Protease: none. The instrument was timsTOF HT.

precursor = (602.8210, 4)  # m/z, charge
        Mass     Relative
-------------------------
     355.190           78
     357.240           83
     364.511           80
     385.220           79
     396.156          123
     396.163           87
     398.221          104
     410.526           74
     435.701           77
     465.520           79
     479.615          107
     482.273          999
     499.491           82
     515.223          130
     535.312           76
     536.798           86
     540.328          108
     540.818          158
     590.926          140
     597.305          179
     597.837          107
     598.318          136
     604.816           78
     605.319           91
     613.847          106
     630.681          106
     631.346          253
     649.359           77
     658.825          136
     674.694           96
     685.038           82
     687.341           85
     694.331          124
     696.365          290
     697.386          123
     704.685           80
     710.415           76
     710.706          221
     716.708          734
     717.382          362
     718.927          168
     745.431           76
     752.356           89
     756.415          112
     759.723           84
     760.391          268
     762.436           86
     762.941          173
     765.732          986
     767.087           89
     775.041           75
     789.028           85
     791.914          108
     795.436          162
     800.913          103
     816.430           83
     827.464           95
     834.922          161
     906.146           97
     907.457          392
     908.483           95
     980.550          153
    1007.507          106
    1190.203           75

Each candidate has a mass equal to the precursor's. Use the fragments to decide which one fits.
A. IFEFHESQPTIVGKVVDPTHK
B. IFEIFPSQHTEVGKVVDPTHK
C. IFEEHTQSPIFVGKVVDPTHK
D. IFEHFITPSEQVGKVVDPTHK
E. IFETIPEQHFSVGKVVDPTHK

Best fit: C

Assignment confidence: 99%
Fragment assignments: y4 (482.273), y20^3 (765.732), y19^3 (716.708), y6 (696.365), y5 (597.305), y13^2 (718.927), y7 (795.436), y9 (980.550), precursor-H2O^4 (598.318), y13^3 (479.615), y11^2 (613.847), y17^3 (630.681), y7^2 (398.221), y14^2 (762.436), y3 (385.220), y13-NH3^2 (710.415)